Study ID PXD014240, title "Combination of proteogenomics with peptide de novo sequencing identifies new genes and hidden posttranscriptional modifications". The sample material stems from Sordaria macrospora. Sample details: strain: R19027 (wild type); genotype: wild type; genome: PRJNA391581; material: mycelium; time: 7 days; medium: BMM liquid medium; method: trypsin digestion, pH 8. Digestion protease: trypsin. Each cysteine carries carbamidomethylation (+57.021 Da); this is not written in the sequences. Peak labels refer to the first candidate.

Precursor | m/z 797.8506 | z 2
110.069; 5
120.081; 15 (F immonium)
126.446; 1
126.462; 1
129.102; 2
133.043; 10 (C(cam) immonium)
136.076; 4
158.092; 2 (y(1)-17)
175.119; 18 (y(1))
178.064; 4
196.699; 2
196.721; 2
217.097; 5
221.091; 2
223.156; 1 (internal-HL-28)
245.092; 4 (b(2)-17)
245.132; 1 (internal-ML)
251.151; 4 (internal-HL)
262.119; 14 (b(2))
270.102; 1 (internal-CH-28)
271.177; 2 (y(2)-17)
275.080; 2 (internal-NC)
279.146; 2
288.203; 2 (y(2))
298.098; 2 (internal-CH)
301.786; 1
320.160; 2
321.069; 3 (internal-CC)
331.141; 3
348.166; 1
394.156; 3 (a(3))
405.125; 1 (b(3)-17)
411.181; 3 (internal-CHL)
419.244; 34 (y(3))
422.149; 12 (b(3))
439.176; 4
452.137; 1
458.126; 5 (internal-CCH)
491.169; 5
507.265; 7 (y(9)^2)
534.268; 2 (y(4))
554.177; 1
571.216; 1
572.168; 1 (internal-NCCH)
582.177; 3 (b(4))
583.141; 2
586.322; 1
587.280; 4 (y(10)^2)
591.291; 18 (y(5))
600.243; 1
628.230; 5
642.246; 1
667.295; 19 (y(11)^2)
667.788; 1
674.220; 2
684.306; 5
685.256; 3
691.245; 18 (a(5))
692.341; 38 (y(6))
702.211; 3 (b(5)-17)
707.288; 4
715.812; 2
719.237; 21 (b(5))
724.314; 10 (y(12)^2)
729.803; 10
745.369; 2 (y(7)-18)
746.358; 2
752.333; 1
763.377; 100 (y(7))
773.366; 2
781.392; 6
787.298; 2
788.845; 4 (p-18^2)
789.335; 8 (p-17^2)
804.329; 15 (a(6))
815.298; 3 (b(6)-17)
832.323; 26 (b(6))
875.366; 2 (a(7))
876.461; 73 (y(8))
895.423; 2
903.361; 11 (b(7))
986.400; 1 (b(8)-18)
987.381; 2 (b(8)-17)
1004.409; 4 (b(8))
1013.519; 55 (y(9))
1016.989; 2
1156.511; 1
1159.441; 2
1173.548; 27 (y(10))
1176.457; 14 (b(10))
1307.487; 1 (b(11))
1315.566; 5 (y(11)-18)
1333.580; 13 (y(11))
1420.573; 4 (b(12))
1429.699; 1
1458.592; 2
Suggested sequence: FNCCHLATGDMLR, firm
Modifications: only the fixed ones; Matched intensity: 86%; Bonds covered: 12 of 12; Protein's organism: Sordaria macrospora; Order not shown by the fragments: none